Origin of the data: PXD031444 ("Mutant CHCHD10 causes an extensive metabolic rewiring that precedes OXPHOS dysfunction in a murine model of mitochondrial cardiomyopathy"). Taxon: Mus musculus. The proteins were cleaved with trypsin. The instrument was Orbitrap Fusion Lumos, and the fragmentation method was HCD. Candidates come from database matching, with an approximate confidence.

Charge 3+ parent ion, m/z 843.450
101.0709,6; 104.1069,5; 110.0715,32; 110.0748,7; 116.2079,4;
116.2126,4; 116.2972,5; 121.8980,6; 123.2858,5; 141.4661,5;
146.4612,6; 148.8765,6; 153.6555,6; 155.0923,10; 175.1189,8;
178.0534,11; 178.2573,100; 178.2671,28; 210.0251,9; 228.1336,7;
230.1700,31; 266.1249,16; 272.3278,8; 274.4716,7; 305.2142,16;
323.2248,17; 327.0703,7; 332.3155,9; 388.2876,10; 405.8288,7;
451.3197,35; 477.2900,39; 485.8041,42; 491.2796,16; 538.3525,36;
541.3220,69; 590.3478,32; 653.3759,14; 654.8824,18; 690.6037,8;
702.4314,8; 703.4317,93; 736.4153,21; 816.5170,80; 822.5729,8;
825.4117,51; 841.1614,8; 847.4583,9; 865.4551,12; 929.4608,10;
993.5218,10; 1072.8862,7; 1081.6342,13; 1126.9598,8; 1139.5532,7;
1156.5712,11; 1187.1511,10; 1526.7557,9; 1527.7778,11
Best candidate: [+304.2071]-GEVLIHQVQYQEM[+15.9949]DSK[+304.2071] (0.99)
Modified residues: a TMTpro tag on the N-terminus, oxidation on M13 and a TMTpro tag on K16 | Elemental formula: C98[13C]14H180N24[15N]4O35S | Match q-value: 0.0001 | Order taken from the database: G1-E2, V8-Q9, E12-M13
Annotation:
mz,ion
703.4317,b4
816.5170,b5
541.3220,b7++
477.2900,b6++
538.3525,y2
451.3197,y1
110.0715,imm. H
590.3478,b3
736.4153,b10++
654.8824,b9++
305.2142,intact tag
491.2796,b2
266.1249,internal-HQ
653.3759,y3
1081.6342,b7
865.4551,y5-CH4SO
993.5218,y6-CH4SO
929.4608,y5
228.1336,internal-QV
101.0709,imm. Q